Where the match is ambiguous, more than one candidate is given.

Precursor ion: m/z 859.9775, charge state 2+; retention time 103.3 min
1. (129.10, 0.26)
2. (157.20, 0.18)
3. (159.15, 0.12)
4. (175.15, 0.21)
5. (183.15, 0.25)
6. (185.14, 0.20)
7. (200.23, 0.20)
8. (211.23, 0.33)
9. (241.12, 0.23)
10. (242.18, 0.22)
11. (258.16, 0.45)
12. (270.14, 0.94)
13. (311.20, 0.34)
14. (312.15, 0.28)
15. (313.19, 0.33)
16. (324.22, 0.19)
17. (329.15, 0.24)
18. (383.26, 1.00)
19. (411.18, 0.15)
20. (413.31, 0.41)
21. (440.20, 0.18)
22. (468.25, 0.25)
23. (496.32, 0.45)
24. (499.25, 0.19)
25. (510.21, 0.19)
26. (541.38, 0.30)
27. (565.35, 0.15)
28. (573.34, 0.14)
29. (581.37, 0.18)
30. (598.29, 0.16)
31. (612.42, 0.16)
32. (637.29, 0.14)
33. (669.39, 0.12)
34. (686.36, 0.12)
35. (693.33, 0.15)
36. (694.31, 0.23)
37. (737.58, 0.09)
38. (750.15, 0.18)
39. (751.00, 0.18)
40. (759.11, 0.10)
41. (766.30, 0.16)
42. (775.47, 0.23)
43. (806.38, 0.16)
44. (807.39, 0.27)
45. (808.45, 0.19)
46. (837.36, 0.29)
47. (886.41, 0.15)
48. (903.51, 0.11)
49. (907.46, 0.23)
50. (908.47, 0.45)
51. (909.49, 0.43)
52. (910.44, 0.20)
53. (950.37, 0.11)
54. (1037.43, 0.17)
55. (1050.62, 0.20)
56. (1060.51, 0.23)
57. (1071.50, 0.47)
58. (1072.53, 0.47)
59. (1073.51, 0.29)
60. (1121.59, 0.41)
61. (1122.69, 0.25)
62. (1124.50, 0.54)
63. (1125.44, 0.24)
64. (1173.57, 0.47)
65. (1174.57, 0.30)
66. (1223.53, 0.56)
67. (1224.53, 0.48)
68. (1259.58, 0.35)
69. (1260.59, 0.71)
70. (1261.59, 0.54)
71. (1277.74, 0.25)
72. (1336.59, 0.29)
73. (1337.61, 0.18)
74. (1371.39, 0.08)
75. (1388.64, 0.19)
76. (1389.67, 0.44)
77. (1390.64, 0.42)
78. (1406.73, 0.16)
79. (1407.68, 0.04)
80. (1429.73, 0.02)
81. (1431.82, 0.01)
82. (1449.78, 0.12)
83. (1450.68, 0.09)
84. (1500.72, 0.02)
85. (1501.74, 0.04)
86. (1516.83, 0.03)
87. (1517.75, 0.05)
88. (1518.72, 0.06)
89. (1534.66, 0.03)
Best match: ALQEGVAFQYAKPLLA (99%)
Modified residues: none | Elemental formula: C81H127N19O22 | Calculated mass: 1717.9403 Da | Precursor mass error: +0.1 ppm | Intensity explained: 18% | Bond coverage: 11 of 15 | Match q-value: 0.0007 | Neutral mass: 1717.940 Da | Termini: one end was not made by the enzyme | Order taken from the database: A1-L2, P13-A16
Annotation: 157.20 is a2, 185.14 is b2, 313.19 is b3, 413.31 is y4, 499.25 is b5, 541.38 is y5, 581.37 is b6-NH3, 598.29 is b6, 612.42 is y6, 669.39 is b7, 759.11 is b14++ or y14-H2O++, 775.47 is y7, 903.51 is y8, 1050.62 is y9, 1121.59 is y10, 1122.69 is y10 isotope, 1277.74 is y12, 1406.73 is y13, 1407.68 is y13 isotope, 1517.75 is y14-NH3, 1518.72 is y14-NH3 isotope, 1534.66 is y14

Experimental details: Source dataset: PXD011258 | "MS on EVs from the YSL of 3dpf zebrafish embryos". The biological material was derived from Danio rerio. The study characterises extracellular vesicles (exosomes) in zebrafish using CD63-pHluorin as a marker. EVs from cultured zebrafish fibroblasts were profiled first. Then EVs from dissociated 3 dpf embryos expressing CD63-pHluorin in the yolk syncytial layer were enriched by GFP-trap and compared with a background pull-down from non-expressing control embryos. Embryos dissociated with collagenase I; exosomes isolated from supernatant by ultracentrifugation; GFP-trap enrichment; nanoLC C18 100 min gradient on Orbitrap Fusion, HCD with ion trap MS2. Experimental condition: material: extracellular vesicles. Proteins were subjected to digestion with trypsin. Recorded with HCD fragmentation (instrument: LTQ Orbitrap). Fragments were measured at unit resolution, so match them within 0.5 m/z.